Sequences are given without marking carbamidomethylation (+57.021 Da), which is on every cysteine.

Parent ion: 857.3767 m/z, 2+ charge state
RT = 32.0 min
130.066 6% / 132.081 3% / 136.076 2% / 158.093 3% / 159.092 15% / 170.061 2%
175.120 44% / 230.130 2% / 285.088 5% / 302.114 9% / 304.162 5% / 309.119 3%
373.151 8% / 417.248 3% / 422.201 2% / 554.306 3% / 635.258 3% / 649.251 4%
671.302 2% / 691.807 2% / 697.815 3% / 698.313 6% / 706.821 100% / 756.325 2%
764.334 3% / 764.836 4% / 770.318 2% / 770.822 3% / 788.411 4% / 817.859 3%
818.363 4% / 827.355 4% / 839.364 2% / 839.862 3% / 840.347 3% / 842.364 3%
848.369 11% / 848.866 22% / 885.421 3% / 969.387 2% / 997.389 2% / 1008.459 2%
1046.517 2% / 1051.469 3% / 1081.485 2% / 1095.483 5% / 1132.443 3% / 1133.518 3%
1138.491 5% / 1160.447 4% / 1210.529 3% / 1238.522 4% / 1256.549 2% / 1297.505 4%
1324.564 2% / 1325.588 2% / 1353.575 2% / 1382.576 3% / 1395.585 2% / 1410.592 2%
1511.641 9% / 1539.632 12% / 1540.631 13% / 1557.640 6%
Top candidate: no confident match
Observed mass: 1712.739 Da

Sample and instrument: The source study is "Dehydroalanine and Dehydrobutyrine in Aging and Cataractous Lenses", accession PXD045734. Origin (species): Homo sapiens. Recorded for this sample: material: lens fiber cells; extract: urea-insoluble fraction. enzyme=trypsin. The instrument was Q Exactive, and the fragmentation method was HCD.